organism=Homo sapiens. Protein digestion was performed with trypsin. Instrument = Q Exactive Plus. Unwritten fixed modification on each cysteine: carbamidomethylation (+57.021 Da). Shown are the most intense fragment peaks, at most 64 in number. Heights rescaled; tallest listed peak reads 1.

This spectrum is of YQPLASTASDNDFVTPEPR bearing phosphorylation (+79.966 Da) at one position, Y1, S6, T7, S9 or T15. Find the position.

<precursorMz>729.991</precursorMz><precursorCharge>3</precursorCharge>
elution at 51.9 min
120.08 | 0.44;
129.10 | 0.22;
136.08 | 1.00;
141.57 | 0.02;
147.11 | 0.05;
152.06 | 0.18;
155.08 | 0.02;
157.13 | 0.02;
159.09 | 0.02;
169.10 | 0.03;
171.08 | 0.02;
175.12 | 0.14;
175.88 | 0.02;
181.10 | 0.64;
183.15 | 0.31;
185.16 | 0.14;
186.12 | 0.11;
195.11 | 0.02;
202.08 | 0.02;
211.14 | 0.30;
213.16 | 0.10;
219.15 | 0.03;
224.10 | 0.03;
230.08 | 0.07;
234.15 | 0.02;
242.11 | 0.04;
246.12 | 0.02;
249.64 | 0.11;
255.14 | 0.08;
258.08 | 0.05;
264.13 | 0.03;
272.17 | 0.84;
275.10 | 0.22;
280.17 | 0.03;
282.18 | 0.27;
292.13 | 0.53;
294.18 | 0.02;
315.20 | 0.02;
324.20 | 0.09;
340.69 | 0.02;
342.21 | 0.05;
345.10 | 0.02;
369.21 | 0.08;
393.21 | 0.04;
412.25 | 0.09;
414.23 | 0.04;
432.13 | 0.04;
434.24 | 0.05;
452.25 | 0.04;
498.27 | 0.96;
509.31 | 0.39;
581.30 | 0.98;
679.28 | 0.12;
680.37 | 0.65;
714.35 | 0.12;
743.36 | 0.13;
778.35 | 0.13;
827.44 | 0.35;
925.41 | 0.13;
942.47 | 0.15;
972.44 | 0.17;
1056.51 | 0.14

Modification site T15, peptide YQPLASTASDNDFVT(+79.97)PEPR. Ion(s) y5 at 679.28, y6 at 778.35 and y7 at 925.41: match for T15, no match for S9. The site that agrees with y5 at 679.28, y6 at 778.35 and y7 at 925.41 is T15 and not T7. Fits T15, not S6: y5 at 679.28, y6 at 778.35 and y7 at 925.41.

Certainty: firm, 99%
Matched peaks: 120.08 immonium F; 136.08 immonium Y; 175.12 y1; 183.15 internal PL-CO; 202.08 internal DN-CO; 211.14 internal PL; 230.08 internal DN; 249.64 y4++; 255.14 y2-NH3; 264.13 a2; 272.17 y2; 275.10 b2-NH3; 282.18 internal PLA; 292.13 b2; 340.69 y6-H3PO4++; 345.10 internal DND; 369.21 internal PLAS; 414.23 y7-H3PO4++; 432.13 internal SDND; 498.27 y4; 581.30 y5-H3PO4; 679.28 y5; 680.37 y6-H3PO4; 778.35 y6; 827.44 y7-H3PO4; 925.41 y7; 942.47 y8-H3PO4; 1056.51 y9-H3PO4